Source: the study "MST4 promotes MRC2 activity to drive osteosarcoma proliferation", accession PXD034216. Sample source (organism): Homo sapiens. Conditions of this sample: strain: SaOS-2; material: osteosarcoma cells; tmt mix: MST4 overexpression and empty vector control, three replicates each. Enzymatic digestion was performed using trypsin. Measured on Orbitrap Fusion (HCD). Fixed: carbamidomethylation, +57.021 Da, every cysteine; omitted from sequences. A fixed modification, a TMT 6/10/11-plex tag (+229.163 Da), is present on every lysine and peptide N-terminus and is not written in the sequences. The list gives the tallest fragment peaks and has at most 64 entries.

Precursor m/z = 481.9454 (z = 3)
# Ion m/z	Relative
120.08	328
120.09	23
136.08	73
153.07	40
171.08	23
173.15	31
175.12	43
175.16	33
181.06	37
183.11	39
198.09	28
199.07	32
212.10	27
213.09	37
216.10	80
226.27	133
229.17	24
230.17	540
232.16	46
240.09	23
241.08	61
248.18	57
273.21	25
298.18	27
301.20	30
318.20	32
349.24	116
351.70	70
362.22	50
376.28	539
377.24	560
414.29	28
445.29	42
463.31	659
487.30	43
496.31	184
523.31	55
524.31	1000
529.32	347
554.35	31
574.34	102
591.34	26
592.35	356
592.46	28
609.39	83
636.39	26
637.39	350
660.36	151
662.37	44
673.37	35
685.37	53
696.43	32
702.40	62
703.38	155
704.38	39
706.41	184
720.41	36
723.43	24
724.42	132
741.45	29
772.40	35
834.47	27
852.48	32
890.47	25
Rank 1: FFLSQESK
Reliability: firm
Formula: C62[13C]8H108N12[15N]2O18; Calculated monoisotopic mass: 1442.8175 Da; Bonds covered: 7 of 7; Taxon: Homo sapiens; Neutral mass: 1442.814 Da
Labelled peaks: b2 = 524.31 | y2 = 463.31 | b1 = 377.24 | tag ion = 230.17 | y1 = 376.28 | y3 = 592.35 | b3 = 637.39 | imm F = 120.08 | b4-18 = 706.41 | a2 = 496.31 | y4-17 = 703.38 | b4 = 724.42 | a1 = 349.24 | y3-18 = 574.34 | a3 = 609.39 | SQ internal = 216.10 | y4-18(2+) = 351.70 | y4-18 = 702.40 | y2(2+) = 232.16 | y2-18 = 445.29 | y4 = 720.41 | b5 = 852.48 | a4 = 696.43 | SQ-18 internal = 198.09 | b5-18 = 834.47